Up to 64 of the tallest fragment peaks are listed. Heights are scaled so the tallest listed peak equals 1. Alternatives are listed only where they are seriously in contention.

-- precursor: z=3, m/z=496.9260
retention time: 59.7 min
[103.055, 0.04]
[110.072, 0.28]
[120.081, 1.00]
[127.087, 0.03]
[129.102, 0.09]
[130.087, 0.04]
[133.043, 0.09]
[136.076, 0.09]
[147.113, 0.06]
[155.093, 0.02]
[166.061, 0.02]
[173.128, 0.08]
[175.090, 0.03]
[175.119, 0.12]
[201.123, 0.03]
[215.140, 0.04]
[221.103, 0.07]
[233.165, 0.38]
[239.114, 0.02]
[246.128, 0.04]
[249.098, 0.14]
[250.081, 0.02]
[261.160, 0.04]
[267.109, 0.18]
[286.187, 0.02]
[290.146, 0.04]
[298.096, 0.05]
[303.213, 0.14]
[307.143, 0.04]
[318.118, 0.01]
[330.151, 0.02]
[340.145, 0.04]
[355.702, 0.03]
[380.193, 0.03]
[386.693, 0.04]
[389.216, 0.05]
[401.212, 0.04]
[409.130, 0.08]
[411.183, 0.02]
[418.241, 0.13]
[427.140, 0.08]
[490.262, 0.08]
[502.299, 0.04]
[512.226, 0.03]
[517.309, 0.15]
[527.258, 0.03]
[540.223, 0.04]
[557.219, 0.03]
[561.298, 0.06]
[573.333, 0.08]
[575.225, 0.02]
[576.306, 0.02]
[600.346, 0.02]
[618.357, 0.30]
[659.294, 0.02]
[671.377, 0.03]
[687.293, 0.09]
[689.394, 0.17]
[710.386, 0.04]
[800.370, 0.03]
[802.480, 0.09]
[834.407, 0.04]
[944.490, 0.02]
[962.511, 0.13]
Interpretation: FIEHC[Carbamidomethyl]LATVDRK
Probability correct: 99%
Modified residues: carbamidomethylation on C5
Formula: C65H105N19O19S
Monoisotopic mass: 1487.7555 Da
Precursor mass error: +0.5 ppm
Bond coverage: 9 of 11
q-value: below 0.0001
Ion assignments:
[103.055, 0.04] ?
[110.072, 0.28] Imm-H
[120.081, 1.00] Imm-F
[127.087, 0.03] ?
[129.102, 0.09] y(1)-H2O
[130.087, 0.04] y(1)-NH3
[133.043, 0.09] Imm-C(cam)
[136.076, 0.09] ?
[147.113, 0.06] y(1)
[155.093, 0.02] ?
[166.061, 0.02] ?
[173.128, 0.08] int(TV-CO)
[175.090, 0.03] ?
[175.119, 0.12] ?
[201.123, 0.03] int(TV)
[215.140, 0.04] ?
[221.103, 0.07] ?
[233.165, 0.38] a(2)
[239.114, 0.02] int(EH-CO)
[246.128, 0.04] ?
[249.098, 0.14] int(EH-H2O)
[250.081, 0.02] ?
[261.160, 0.04] b(2)
[267.109, 0.18] int(EH)
[286.187, 0.02] y(2)-NH3
[290.146, 0.04] ?
[298.096, 0.05] int(HC[Carbamidomethyl])
[303.213, 0.14] y(2)
[307.143, 0.04] ?
[318.118, 0.01] ?
[330.151, 0.02] ?
[340.145, 0.04] ?
[355.702, 0.03] ?
[380.193, 0.03] int(IEH)
[386.693, 0.04] ?
[389.216, 0.05] ?
[401.212, 0.04] y(3)-NH3
[409.130, 0.08] int(EHC[Carbamidomethyl]-H2O)
[411.183, 0.02] int(HC[Carbamidomethyl]L)
[418.241, 0.13] y(3)
[427.140, 0.08] int(EHC[Carbamidomethyl])
[490.262, 0.08] ?
[502.299, 0.04] ?
[512.226, 0.03] ?
[517.309, 0.15] y(4)
[527.258, 0.03] b(4)
[540.223, 0.04] int(IEHC[Carbamidomethyl])
[557.219, 0.03] ?
[561.298, 0.06] ?
[573.333, 0.08] ?
[575.225, 0.02] ?
[576.306, 0.02] ?
[600.346, 0.02] y(5)-H2O
[618.357, 0.30] y(5)
[659.294, 0.02] a(5)
[671.377, 0.03] y(6)-H2O
[687.293, 0.09] b(5)
[689.394, 0.17] y(6)
[710.386, 0.04] ?
[800.370, 0.03] b(6)
[802.480, 0.09] y(7)
[834.407, 0.04] ?
[944.490, 0.02] y(8)-H2O
[962.511, 0.13] y(8)

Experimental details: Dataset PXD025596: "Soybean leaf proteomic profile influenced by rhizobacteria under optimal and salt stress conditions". The sample under study is from Glycine max. Experimental condition: material: leaf; setting: growth chamber, vermiculite; time: 28 days after planting. Enzyme: trypsin. The data come from Q Exactive HF.